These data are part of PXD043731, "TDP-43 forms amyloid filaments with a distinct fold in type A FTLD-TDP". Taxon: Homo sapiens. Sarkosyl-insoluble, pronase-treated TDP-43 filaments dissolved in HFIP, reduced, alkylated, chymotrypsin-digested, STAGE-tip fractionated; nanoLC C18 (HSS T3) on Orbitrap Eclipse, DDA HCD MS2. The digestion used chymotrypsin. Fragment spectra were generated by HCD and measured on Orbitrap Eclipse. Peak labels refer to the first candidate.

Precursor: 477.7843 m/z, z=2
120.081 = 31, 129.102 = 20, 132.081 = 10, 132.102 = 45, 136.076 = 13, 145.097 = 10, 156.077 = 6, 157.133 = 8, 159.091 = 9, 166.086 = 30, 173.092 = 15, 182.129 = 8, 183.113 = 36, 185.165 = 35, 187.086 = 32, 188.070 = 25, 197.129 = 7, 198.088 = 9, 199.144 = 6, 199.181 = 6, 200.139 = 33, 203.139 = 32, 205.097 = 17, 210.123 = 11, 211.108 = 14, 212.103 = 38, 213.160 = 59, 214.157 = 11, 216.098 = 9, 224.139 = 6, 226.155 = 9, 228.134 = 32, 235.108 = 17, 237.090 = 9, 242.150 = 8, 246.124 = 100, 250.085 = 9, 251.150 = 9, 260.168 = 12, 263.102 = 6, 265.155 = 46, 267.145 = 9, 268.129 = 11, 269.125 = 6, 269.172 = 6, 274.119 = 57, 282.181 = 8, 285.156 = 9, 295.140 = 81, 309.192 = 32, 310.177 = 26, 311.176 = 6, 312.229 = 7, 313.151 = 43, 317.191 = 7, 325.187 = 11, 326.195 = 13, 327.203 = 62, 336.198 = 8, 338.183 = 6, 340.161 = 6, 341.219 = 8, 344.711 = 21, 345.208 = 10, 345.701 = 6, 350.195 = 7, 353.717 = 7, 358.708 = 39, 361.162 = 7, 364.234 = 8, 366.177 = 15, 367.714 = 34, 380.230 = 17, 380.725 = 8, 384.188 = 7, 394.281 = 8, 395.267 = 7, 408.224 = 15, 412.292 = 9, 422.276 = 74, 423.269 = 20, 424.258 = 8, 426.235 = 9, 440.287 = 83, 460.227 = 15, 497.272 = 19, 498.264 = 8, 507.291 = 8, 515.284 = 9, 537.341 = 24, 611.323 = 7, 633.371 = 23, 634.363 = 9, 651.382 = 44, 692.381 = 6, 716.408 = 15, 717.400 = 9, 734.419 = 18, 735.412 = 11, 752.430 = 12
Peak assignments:
mz,ion
132.102,y1
203.139,y2
515.284,y5
228.134,b2
327.203,b3
440.287,b4
537.341,b5
651.382,b6
752.430,b7
497.272,y5-H2O
210.123,b2-H2O
211.108,b2-NH3
309.192,b3-H2O
310.177,b3-NH3
422.276,b4-H2O
633.371,b6-H2O
734.419,b7-H2O
200.139,a2
412.292,a4
295.140,PNT-H2O internal
312.229,VVL internal
313.151,PNT internal
325.187,LPN internal
384.188,PNTA internal
424.258,VLPN internal
426.235,LPNT internal
Putative peptide: QVVLPNTAL - very high
Modified residues: none | Elemental formula: C43H75N11O13 | Theoretical neutral mass: 953.5546 Da | Precursor error: -0.6 ppm | Share of listed intensity explained: 40% | Bonds covered: 7 of 8 | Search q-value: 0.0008 | Protein: Major vault protein (MVP, Q14764) | Location: 113-121 | Species: Homo sapiens | Measured neutral mass: 953.554 Da